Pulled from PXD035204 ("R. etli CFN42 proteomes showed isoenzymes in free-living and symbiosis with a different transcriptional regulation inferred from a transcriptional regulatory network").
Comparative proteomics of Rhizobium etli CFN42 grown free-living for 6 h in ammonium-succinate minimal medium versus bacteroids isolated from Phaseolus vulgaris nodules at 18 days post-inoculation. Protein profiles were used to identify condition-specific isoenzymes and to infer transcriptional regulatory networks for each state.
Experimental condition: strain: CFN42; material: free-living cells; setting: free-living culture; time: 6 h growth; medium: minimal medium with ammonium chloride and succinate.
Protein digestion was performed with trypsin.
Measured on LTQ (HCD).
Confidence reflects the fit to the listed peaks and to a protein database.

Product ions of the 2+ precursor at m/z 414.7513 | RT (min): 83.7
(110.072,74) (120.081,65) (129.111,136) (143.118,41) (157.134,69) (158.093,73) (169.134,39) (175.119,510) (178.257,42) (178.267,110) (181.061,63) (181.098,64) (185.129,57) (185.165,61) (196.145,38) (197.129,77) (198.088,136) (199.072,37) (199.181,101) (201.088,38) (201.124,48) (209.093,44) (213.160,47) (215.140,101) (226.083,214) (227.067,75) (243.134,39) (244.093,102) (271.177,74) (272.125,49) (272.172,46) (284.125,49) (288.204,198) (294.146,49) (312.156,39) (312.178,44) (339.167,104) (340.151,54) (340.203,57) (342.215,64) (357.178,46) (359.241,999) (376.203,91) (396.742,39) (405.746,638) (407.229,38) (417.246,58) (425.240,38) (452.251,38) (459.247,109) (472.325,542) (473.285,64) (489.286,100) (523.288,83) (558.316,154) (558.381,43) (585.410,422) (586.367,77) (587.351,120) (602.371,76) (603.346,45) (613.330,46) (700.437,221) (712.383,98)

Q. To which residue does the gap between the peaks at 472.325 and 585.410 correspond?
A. The spacing of 113.085 matches leucine or isoleucine (L/I), whose residue mass is 113.084.

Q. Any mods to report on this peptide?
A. Nope.

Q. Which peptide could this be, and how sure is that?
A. {"QDLIAIR": 0.99}

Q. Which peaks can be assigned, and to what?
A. {"157.13": "internal IA-CO", "158.09": "y1-NH3", "175.12": "y1", "185.13": "internal IA", "226.08": "b2-H2O", "227.07": "b2-NH3", "244.09": "b2", "271.18": "y2-NH3", "288.20": "y2", "339.17": "b3-H2O", "340.15": "b3-NH3", "342.22": "y3-NH3", "357.18": "b3", "359.24": "y3", "405.75": "prec-H2O++", "452.25": "b4-H2O", "472.33": "y4", "523.29": "b5-H2O", "585.41": "y5", "700.44": "y6"}